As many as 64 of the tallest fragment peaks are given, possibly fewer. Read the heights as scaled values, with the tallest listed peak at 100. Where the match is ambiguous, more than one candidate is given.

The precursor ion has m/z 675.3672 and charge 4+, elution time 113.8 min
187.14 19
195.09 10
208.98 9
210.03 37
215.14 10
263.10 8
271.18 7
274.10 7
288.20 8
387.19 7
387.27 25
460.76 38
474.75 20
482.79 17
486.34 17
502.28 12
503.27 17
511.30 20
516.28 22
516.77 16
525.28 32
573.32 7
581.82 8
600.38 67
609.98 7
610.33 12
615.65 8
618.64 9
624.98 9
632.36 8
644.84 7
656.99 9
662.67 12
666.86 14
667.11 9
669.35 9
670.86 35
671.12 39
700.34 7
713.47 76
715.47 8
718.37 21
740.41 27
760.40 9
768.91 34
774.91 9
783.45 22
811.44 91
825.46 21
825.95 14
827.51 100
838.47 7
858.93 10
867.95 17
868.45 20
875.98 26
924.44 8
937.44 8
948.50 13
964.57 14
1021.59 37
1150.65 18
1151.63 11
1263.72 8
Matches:
  AAVDRLNAHTLGSELEGHNLNVVIR (very strong, 99%)
Modifications: none
Formula: C115H192N38O37
Explained intensity: 76%
Cleavages seen: 16 of 24
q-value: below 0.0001
Protein match: Superoxide dismutase, putative (LtaPh_3027600, A0A640KMR3)
Protein positions: 87-111
Measured neutral mass: 2697.440 Da
Assignments:
- internal TL-CO, 187.14
- internal GH, 195.09
- internal TL, 215.14
- y2-NH3, 271.18
- internal GSE, 274.10
- y2, 288.20
- internal LGSE, 387.19
- y3, 387.27
- b9++, 474.75
- y8++, 482.79
- y4, 486.34
- y9++, 511.30
- b10-H2O++, 516.28
- b10++, 525.28
- b11++, 581.82
- y5, 600.38
- b12++, 610.33
- y11++, 632.36
- b13-H2O++, 644.84
- b19+++, 662.67
- precursor-H2O++++, 670.86
- precursor-H2O++++ M+1, 671.12
- y6, 713.47
- b14++, 718.37
- b7, 740.41
- y14-NH3++, 760.40
- y14++, 768.91
- b15++, 774.91
- a8, 783.45
- b8, 811.44
- y15++, 825.46
- y7, 827.51
- b17-H2O++, 858.93
- b17++, 867.95
- b17++ M+1, 868.45
- y16++, 875.98
- b9, 948.50
- y8, 964.57
- y9, 1021.59
- y11, 1263.72

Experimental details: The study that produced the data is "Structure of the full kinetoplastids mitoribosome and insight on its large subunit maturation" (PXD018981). The study's record names Leishmania tarentolae and Trypanosoma cruzi cruzi. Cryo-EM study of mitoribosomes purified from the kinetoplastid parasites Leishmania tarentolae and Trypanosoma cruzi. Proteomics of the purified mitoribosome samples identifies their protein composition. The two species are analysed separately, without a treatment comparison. The digesting enzyme was trypsin. The spectra come from Q Exactive, and fragmentation was by HCD.